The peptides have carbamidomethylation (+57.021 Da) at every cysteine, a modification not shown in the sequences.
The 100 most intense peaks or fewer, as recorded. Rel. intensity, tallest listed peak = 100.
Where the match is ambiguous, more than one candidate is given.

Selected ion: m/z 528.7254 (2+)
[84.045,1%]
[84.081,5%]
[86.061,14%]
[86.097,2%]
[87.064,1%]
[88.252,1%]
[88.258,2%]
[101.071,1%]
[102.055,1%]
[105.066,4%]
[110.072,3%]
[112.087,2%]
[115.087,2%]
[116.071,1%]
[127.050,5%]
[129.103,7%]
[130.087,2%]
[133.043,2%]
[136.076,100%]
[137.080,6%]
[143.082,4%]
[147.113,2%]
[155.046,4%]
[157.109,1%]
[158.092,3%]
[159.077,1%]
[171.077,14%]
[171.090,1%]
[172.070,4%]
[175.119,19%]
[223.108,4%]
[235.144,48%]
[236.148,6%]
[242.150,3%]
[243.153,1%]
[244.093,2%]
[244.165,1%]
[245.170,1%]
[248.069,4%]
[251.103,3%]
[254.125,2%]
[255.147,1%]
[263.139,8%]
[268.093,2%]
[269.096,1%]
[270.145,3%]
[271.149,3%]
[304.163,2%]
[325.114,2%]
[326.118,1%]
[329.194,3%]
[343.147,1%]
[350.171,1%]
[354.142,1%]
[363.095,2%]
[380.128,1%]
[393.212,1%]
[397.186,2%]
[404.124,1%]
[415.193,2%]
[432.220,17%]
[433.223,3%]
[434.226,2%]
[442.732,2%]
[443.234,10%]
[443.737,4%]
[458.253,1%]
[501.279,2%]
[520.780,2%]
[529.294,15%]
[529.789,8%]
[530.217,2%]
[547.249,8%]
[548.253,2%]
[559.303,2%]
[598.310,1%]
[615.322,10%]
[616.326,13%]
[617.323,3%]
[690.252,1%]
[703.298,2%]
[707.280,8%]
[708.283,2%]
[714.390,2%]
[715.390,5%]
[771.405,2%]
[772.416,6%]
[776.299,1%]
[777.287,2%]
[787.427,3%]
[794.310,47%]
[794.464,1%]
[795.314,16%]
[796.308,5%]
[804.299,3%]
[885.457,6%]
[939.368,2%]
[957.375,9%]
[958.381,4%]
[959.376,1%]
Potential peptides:
#1 VYSCDQER	confident, 99%
Modified residues: only the fixed ones
Calculated mass: 1055.4342 Da
Precursor error: +1.9 ppm
Matched intensity: 61%
Backbone bonds with an ion: 7 of 7
Source protein: SPARC-related modular calcium-binding protein 1 (SMOC1, Q9H4F8)
Protein's organism: Homo sapiens
Fragment annotation: 84.045 = imm E-H2O | 101.071 = imm Q | 102.055 = imm E | 112.087 = imm R-NH3 | 133.043 = imm C(cam) | 136.076 = imm Y | 137.080 = imm Y iso1 | 157.109 = y1-H2O | 158.092 = y1-NH3 | 175.119 = y1 | 223.108 = int YS-CO | 235.144 = a2 | 236.148 = a2 iso1 | 244.093 = int DQ | 248.069 = int SC | 251.103 = int YS | 263.139 = b2 | 304.163 = y2 | 350.171 = b3 | 354.142 = y5++ | 363.095 = int SCD | 404.124 = int CDQ | 415.193 = y3-NH3 | 432.220 = y3 | 433.223 = y3 iso1 | 547.249 = y4 | 548.253 = y4 iso1 | 690.252 = y5-NH3 | 707.280 = y5 | 708.283 = y5 iso1 | 776.299 = y6-H2O | 777.287 = y6-NH3 | 794.310 = y6 | 795.314 = y6 iso1 | 939.368 = y7-H2O | 957.375 = y7 | 958.381 = y7 iso1 | 959.376 = y7 iso2

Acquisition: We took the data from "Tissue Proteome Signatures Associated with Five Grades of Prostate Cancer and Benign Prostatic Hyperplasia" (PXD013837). Source species: Homo sapiens. Recorded for this sample: material: prostate tissue; clinical group: benign prostatic hyperplasia. The digesting enzyme was trypsin. Instrument and fragmentation method: Q Exactive, HCD.